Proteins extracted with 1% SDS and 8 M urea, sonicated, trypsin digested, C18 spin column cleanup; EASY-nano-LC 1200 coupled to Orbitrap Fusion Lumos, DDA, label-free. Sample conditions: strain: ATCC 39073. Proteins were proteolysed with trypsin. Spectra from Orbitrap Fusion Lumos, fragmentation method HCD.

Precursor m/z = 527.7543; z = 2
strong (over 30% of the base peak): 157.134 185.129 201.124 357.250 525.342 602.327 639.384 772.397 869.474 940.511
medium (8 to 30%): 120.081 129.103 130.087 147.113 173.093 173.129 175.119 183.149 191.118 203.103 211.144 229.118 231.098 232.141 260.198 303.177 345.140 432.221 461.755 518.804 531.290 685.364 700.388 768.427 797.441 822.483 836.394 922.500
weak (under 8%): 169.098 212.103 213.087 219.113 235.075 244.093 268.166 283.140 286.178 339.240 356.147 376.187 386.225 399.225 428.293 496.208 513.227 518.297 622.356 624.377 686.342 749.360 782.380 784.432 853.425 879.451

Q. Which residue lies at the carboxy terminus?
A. R (arginine).

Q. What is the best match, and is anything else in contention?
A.
1. AFSM(ox)AVEAGR (prob. 0.99)

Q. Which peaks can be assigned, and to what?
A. 175.119: y1 | 232.141: y2 | 303.177: y3 | 432.221: y4 | 531.290: y5 | 602.327: y6 | 749.360: y7 | 836.394: y8 | 219.113: b2 | 685.364: y7-64 | 772.397: y8-64 | 191.118: a2 | 120.081: immonium F